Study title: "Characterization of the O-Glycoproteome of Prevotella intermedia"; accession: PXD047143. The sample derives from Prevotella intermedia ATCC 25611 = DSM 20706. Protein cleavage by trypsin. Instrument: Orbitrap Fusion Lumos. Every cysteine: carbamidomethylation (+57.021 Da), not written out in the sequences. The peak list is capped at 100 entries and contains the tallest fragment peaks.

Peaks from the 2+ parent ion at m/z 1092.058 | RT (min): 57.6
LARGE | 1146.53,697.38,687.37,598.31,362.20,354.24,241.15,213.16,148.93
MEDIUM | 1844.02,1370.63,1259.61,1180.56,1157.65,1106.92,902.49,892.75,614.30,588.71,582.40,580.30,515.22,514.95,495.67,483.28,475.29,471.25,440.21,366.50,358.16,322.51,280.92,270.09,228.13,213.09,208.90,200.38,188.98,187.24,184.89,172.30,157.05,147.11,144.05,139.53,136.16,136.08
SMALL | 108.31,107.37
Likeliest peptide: (+26.02)-TLIEDVVQLGDATDPDINTK
Assignment confidence: 0.90
Modified residues: an acetaldehyde adduct on the N-terminus
Calculated mass: 2182.1005 Da
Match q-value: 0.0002
Protein's organism: Prevotella intermedia
Residues whose order the peaks leave open: T1-L2, V7-Q8, G10-D14, P15-D16, N18-T19
Interpreted peaks:
147.11: y1
213.09: DP internal
213.16: a2
228.13: VQ internal
241.15: b2
354.24: b3
358.16: IED internal
362.20: y3
440.21: PDIN internal
471.25: LIED internal
475.29: y4
483.28: b4
580.30: b5-H2O
598.31: b5
687.37: y6
697.38: b6
1146.53: y11
1259.61: y12
1370.63: y13-NH3